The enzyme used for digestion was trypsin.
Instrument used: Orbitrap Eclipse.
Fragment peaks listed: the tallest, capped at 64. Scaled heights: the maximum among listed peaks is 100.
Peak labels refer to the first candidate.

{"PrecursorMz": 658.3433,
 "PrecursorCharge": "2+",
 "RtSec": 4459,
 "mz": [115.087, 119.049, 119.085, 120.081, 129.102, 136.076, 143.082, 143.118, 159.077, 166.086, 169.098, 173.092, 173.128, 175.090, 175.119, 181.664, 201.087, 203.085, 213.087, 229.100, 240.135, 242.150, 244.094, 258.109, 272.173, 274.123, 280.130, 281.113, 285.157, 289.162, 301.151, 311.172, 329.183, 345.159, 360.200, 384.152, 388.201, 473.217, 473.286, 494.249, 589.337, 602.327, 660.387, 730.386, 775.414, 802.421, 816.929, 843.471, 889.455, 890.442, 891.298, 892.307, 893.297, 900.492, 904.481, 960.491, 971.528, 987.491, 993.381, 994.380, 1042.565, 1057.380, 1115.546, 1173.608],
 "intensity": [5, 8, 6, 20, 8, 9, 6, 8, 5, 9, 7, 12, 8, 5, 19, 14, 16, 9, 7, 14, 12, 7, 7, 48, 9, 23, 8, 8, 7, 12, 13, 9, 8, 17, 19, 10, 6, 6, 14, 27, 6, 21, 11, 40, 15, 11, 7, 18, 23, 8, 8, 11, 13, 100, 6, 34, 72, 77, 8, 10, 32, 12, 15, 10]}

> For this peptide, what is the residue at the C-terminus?
R, arginine.

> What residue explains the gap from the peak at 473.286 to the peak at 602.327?
Observed difference: 129.041. Matching residue: glutamate (E). Residue mass: 129.043.

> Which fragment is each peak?
y1 +R (175.12), y3 +GG (289.16), y4 +A (360.20), y5 +I (473.29), y6 +E (602.33), y7 +Q (730.39), y8 +L (843.47), y9 +G (900.49), y10 +A (971.53), y11 +A (1042.57), y12 +M (1173.61), b2 +AA (143.08), b3 +M (274.12), b4 +A (345.16), b6 +AG (473.22), a2 (115.09), internal AM-CO (175.09), internal AM (203.09), internal LQ (242.15), internal QE (258.11)

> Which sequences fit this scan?
AAMAAGLQEIAGGR (99%)

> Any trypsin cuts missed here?
There are none.